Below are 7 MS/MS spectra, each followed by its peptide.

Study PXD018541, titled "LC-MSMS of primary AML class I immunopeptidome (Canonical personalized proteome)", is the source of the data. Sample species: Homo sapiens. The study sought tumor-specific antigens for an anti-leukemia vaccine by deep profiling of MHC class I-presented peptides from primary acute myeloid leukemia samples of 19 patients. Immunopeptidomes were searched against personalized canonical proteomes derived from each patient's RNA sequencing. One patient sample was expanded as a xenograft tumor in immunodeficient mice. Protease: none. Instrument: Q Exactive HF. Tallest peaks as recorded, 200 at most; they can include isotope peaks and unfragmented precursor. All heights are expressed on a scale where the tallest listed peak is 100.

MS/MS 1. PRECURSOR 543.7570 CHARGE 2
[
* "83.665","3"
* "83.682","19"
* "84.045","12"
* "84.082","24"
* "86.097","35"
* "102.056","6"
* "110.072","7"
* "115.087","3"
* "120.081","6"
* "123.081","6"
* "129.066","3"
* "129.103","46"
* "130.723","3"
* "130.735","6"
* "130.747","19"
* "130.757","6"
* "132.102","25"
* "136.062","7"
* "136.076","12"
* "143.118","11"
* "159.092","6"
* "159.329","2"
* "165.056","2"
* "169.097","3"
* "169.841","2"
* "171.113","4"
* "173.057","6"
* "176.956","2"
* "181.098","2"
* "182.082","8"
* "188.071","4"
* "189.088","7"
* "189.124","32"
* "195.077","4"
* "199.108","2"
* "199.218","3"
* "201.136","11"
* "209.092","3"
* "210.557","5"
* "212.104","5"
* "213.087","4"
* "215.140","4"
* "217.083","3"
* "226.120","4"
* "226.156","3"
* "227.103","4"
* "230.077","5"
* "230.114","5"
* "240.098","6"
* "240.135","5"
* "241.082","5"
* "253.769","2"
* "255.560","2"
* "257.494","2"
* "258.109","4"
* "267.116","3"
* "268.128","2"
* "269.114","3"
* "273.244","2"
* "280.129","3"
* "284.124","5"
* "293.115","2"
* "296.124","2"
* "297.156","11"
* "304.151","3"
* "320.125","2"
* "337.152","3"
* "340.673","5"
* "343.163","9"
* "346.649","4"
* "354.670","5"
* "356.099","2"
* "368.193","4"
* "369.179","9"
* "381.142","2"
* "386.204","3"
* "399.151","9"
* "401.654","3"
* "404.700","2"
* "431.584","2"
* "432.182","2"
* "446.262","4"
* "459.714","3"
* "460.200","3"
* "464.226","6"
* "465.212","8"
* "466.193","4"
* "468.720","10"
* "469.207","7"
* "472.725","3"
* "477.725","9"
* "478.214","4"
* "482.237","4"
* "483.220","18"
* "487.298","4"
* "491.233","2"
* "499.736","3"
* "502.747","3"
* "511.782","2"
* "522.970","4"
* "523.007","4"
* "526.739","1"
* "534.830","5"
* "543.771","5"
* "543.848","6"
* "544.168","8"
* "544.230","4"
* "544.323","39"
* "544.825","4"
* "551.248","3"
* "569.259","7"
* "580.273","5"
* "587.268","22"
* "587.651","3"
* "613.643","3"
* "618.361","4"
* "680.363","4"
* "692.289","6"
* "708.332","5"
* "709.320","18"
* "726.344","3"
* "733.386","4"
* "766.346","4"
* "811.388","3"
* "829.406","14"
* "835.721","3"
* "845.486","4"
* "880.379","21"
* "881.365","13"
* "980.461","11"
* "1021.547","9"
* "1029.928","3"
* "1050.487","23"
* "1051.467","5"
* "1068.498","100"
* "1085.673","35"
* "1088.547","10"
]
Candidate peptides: {"QEKNPEGDGL": "99%"}
Theoretical neutral mass: 1085.4989 Da; Source protein: Protein AF1q (MLLT11, Q13015); Protein's organism: Homo sapiens; Order not shown by the fragments: Q1-E2, P5-E6
Assignments:
86.097	immonium L/I
189.124	y2
132.102	y1
84.082	immonium K-NH3
587.268	y6
880.379	b8-H2O
483.220	b4-NH3
709.320	b6-NH3
829.406	y8
881.365	b8-NH3
84.045	immonium E-H2O
369.179	b3-NH3
399.151	PEGD internal
343.163	y4-H2O
569.259	y6-H2O
469.207	b9-H2O++
102.056	immonium E
240.098	b2-H2O
580.273	b5-NH3
284.124	PEG internal
708.332	b6-H2O
241.082	b2-NH3
354.670	b6-H2O++
230.077	GDG internal
230.114	a2
258.109	b2
368.193	b3-H2O
482.237	b4-H2O
171.113	y2-H2O
478.214	b9++
726.344	b6
386.204	b3
304.151	y3

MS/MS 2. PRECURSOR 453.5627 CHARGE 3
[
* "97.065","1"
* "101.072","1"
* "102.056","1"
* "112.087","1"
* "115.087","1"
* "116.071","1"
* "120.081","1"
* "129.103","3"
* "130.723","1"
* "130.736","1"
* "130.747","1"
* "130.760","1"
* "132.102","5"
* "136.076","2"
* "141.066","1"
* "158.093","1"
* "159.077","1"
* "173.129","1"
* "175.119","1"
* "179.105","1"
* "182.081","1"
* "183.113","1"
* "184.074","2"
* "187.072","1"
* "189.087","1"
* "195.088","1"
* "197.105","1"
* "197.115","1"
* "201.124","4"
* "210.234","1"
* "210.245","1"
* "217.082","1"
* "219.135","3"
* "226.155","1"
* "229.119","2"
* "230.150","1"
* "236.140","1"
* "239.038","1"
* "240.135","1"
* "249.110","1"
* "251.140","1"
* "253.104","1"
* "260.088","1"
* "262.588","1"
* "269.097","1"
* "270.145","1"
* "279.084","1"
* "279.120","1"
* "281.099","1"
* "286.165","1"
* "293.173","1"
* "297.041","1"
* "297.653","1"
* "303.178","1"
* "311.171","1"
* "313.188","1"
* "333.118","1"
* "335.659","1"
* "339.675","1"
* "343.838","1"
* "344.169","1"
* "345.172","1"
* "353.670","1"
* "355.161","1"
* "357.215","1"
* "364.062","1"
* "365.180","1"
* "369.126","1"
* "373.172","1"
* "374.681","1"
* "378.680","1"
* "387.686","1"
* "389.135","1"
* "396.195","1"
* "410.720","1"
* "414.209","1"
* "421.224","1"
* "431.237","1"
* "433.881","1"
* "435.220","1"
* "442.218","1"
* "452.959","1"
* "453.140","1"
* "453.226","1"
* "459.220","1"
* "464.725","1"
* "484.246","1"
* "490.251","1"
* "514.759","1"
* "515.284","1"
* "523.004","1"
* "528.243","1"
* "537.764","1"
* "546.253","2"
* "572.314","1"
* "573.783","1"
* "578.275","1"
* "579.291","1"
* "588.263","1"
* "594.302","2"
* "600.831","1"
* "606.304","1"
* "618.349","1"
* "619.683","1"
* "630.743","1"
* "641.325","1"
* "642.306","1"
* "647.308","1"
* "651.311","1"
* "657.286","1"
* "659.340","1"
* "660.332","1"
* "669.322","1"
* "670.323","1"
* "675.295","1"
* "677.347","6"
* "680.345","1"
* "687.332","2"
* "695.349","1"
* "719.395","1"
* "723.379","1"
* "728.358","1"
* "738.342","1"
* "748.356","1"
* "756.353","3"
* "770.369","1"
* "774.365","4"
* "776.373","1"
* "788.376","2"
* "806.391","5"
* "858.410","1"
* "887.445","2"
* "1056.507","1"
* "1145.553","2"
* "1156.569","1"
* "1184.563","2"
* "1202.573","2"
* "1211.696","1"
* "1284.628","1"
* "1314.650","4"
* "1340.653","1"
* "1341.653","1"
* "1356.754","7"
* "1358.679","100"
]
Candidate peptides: {"GRMRYTYQQR": "90%"}
Theoretical neutral mass: 1357.6673 Da; Source protein: DnaJ homolog subfamily B member 12 (DNAJB12, Q9NXW2); Protein's organism: Homo sapiens; Order not shown by the fragments: G1-R2, M3-R4
Assignments:
1358.679	precursor
1145.553	y8
594.302	y4
136.076	immonium Y
1184.563	b9
1056.507	b8
1156.569	a9
431.237	y3
1284.628	y9-NH3
175.119	y1
748.356	b6-NH3
484.246	b4-NH3
695.349	y5
251.140	b4++
647.308	b5-NH3
303.178	y2
112.087	immonium R-NH3
858.410	y6
414.209	y3-NH3
464.725	b7++
101.072	immonium Q
158.093	y1-NH3
197.105	b2-NH3
297.653	y4++
374.681	b6-NH3++

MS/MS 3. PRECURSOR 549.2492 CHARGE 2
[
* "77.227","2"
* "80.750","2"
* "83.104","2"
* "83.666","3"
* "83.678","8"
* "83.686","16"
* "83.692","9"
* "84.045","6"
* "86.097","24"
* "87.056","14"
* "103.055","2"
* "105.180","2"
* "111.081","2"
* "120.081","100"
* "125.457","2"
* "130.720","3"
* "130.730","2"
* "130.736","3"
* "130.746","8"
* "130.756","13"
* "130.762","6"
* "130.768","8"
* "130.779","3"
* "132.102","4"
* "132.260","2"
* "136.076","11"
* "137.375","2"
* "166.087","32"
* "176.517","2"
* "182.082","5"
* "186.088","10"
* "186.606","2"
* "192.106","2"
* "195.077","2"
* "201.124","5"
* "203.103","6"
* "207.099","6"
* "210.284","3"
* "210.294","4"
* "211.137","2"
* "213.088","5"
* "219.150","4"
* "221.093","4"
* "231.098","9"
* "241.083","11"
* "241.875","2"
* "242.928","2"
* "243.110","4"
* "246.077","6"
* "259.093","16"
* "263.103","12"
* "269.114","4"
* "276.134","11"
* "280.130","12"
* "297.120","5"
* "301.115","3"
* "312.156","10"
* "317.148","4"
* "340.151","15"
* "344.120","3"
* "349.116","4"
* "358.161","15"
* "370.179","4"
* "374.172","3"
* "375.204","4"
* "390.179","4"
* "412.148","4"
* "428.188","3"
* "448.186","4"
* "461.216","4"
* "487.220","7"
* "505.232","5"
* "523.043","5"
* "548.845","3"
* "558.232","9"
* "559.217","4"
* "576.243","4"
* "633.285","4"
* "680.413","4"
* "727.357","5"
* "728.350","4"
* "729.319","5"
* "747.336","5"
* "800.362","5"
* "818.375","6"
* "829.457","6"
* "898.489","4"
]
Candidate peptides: {"EEVFQNANF": "99%"}
Theoretical neutral mass: 1096.4825 Da; Source protein: Replication protein A 70 kDa DNA-binding subunit (RPA1, P27694); Protein's organism: Homo sapiens; Order not shown by the fragments: none
Assignments:
120.081	immonium F
166.087	y1
259.093	b2
340.151	b3-H2O
358.161	b3
87.056	immonium N
280.130	y2
263.103	y2-NH3
276.134	FQ internal
241.083	b2-H2O
186.088	NA internal
231.098	a2
487.220	b4-H2O
84.045	immonium E-H2O
818.375	b7
800.362	b7-H2O
729.319	b6-H2O
747.336	b6
505.232	b4
461.216	FQNA internal
576.243	y5-NH3
448.186	y4-NH3
375.204	VFQ internal
243.110	QN internal
633.285	b5
390.179	FQN internal
428.188	QNAN internal

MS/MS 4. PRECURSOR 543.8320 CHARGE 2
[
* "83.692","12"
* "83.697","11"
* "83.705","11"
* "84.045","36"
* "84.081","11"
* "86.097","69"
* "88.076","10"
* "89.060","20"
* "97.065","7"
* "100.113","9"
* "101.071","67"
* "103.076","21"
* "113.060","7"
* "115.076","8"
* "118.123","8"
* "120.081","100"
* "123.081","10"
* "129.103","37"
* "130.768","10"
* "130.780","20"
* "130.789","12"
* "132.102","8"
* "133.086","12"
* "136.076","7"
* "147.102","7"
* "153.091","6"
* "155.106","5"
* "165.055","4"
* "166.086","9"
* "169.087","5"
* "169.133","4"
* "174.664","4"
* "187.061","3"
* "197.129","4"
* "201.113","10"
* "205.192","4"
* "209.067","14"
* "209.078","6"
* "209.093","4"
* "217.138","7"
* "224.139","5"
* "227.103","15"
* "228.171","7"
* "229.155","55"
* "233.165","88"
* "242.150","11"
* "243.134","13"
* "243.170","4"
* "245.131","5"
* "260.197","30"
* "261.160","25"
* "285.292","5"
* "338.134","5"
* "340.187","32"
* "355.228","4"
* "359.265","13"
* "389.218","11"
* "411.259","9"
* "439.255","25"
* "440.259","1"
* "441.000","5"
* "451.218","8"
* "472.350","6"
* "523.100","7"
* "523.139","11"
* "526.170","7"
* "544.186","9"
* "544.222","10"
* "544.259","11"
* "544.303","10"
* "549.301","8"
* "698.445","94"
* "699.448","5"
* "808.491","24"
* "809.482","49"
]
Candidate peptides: {"FLQPELVKL": "99%"}
Theoretical neutral mass: 1085.6485 Da; Source protein: Proteasome activator complex subunit 4 (PSME4, Q14997); Protein's organism: Homo sapiens; Order not shown by the fragments: F1-L2, P4-E5
Assignments:
120.081	immonium F
698.445	y6
233.165	a2
86.097	immonium L/I
101.071	immonium Q
809.482	y7-NH3
84.045	immonium E-H2O
340.187	PEL internal
260.197	y2
261.160	b2
439.255	PELV internal
808.491	y7-H2O
227.103	PE internal
243.134	EL internal
359.265	y3
84.081	immonium K-NH3
242.150	LQ internal
389.218	b3
132.102	y1
228.171	VK internal
472.350	y4
699.448	y6 13C
209.093	PE-H2O internal
243.170	y2-NH3
440.259	PELV internal 13C

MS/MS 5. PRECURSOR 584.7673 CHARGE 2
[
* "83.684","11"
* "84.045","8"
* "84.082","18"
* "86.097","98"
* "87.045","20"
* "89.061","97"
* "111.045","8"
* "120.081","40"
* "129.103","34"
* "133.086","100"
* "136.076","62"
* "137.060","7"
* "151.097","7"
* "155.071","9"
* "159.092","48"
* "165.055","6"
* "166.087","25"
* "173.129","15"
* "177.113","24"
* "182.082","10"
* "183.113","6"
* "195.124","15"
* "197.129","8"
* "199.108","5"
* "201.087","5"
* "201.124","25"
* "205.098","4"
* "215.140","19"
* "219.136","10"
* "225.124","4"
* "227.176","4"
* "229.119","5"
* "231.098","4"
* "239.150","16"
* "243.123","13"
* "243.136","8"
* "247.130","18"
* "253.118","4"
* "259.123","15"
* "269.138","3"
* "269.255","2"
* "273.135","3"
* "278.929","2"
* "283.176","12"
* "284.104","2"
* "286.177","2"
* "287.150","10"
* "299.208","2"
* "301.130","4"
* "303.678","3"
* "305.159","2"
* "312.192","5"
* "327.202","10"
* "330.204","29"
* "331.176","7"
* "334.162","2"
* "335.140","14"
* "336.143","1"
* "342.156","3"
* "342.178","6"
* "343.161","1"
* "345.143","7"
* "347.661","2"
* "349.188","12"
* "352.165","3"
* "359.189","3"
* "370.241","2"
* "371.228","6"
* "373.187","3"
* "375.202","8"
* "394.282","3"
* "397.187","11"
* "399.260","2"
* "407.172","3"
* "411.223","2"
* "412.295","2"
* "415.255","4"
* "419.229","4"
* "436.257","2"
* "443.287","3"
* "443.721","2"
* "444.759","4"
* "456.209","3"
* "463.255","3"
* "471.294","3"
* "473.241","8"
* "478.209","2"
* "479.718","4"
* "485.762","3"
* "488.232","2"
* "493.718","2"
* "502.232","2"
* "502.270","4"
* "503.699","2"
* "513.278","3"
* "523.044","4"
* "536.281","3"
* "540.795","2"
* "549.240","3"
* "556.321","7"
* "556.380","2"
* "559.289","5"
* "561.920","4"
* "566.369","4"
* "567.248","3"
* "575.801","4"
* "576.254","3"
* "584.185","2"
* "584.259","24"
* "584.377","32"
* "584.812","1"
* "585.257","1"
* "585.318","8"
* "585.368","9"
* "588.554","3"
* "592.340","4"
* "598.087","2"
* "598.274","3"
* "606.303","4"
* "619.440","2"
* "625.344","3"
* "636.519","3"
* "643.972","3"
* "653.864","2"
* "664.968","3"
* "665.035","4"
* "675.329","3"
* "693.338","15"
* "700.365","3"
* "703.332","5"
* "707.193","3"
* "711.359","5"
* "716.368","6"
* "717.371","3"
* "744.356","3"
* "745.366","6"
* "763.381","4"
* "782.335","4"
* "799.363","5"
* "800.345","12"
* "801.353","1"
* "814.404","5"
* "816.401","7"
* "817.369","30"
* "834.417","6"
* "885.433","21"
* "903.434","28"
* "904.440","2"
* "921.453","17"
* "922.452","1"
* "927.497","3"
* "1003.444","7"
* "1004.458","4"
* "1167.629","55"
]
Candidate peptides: {"KESQETNWF": "90%"}
Theoretical neutral mass: 1167.5197 Da; Source protein: Serine/threonine-protein phosphatase 2A regulatory subunit B'' subunit gamma (PPP2R3C, Q969Q6); Protein's organism: Homo sapiens; Order not shown by the fragments: K1-Q4
Assignments:
159.092	immonium W
120.081	immonium F
817.369	b7
166.087	y1
84.082	immonium K-NH3
800.345	b7-NH3
84.045	immonium E-H2O
473.241	b4
1003.444	b8
703.332	b6
799.363	b7-H2O
576.254	precursor-NH3++
352.165	y2
549.240	y4-H2O
675.329	a6
456.209	b4-NH3
567.248	y4
502.232	b8++
493.718	b8-NH3++
801.353	b7-NH3 13C

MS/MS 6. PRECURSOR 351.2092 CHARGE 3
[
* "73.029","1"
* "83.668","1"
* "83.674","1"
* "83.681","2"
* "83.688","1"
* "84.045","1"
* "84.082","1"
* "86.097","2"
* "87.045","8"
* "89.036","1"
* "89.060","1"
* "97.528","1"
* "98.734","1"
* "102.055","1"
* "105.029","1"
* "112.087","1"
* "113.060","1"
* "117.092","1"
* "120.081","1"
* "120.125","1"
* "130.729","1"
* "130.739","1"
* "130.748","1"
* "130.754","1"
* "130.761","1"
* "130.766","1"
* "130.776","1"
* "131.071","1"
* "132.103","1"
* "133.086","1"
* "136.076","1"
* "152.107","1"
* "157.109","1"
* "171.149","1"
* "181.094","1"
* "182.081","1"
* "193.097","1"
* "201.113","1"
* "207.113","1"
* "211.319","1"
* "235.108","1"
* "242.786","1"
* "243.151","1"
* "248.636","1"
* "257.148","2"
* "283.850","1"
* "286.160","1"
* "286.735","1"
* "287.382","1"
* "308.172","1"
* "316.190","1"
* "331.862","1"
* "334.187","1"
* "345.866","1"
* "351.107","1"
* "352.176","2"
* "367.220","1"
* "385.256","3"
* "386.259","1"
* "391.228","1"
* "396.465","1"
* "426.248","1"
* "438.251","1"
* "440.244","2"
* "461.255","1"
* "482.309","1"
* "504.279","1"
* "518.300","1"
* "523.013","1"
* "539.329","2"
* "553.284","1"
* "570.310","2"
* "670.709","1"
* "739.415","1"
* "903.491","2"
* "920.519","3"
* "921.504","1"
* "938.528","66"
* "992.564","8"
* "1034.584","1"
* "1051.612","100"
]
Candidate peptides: {"RRAEGPPRL": "90%"}
Theoretical neutral mass: 1050.6047 Da; Source protein: Myeloid leukemia factor 2 (MLF2, Q15773); Protein's organism: Homo sapiens; Order not shown by the fragments: A3-E4, P7-R8
Assignments:
1051.612	precursor
385.256	y3
920.519	b8
903.491	b8-NH3
539.329	y5
86.097	immonium L/I
570.310	b5
257.148	b4++
553.284	b5-NH3
334.187	b6++
482.309	y4
739.415	y7
102.055	immonium E
157.109	b2++
84.045	immonium E-H2O
367.220	b3-NH3
132.103	y1
112.087	immonium R-NH3
248.636	b4-NH3++
386.259	y3 13C

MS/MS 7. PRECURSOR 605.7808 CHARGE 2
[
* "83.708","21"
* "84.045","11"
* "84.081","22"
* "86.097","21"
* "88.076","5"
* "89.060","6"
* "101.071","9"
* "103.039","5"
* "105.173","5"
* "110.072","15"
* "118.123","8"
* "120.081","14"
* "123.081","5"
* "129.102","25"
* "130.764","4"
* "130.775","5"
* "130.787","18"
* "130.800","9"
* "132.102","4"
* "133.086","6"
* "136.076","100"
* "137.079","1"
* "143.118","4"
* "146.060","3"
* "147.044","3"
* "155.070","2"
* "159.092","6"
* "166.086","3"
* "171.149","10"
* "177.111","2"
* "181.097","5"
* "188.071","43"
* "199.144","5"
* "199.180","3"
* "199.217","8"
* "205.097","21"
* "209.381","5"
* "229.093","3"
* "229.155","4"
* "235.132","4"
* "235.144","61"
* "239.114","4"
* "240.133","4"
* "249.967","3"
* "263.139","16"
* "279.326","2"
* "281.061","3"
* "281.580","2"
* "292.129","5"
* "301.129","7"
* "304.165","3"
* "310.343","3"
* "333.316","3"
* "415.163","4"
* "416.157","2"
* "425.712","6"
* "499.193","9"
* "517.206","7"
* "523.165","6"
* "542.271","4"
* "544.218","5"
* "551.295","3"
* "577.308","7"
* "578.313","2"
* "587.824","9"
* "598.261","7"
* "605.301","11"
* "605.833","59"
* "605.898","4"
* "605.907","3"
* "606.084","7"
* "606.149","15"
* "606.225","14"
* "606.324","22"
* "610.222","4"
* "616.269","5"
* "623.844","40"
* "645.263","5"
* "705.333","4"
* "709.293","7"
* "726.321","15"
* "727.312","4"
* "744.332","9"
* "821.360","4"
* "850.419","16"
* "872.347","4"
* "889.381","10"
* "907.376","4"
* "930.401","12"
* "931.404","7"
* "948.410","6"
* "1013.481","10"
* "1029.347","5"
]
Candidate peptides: {"VYQDYHTVW": "99%"}
Theoretical neutral mass: 1209.5455 Da; Source protein: COMM domain-containing protein 8 (COMMD8, Q9NX08); Protein's organism: Homo sapiens; Order not shown by the fragments: V1-Y2, Q3-D4, H6-T7
Assignments:
136.076	immonium Y
235.144	a2
205.097	y1
263.139	b2
110.072	immonium H
930.401	y7-H2O
84.045	immonium Q-NH3
889.381	b7-H2O
101.071	immonium Q
931.404	y7-H2O 13C
517.206	DYHT internal
948.410	y7
159.092	immonium W
544.218	QDYH internal
705.333	y5
542.271	y4
304.165	y2
416.157	DYH internal
137.079	immonium Y 13C